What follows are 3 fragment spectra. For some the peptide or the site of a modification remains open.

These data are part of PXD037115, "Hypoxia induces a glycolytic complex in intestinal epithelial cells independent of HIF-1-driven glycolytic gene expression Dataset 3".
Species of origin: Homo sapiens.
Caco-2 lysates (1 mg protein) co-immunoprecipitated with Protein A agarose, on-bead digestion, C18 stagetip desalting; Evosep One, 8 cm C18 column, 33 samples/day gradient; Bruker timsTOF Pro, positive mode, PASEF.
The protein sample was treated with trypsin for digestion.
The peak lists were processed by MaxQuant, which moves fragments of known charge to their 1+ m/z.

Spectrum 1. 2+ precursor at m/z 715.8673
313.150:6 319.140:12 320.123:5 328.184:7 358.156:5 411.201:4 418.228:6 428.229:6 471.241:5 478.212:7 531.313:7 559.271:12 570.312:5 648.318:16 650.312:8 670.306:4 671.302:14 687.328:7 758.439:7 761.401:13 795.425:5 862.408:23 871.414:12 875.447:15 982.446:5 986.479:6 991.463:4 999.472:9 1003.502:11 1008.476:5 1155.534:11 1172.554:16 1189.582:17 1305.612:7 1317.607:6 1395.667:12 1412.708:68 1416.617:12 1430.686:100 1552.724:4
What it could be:
- QIWQNLGLDDTK | high
What each peak is:
478.21	y4
648.32	y6
761.40	y7
875.45	y8
1003.50	y9
1189.58	y10
428.23	b3
986.48	y9-NH3
1172.55	y10-NH3
411.20	b3-NH3

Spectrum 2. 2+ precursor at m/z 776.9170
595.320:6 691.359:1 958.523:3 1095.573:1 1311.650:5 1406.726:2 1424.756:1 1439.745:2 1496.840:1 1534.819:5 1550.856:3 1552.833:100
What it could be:
- IKSEHPGLSIGDTAK | fairly high
What each peak is:
691.36	y7
958.52	y10
1095.57	y11
1311.65	y13
1439.75	y14
595.32	b5
1406.73	b14
1552.83	prec

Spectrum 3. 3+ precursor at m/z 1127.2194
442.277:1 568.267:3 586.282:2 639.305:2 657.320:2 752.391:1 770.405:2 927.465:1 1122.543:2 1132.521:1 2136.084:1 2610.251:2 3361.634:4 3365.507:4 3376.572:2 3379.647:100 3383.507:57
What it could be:
- ETGANLAIC[Carbamidomethyl]QWGFDDEANHLLLQNNLPAVR | low
What each peak is:
442.28	y4
2136.08	y19
2610.25	y22
586.28	b6
657.32	b7
770.41	b8
568.27	b6-H2O
639.31	b7-H2O
752.39	b8-H2O
3379.65	prec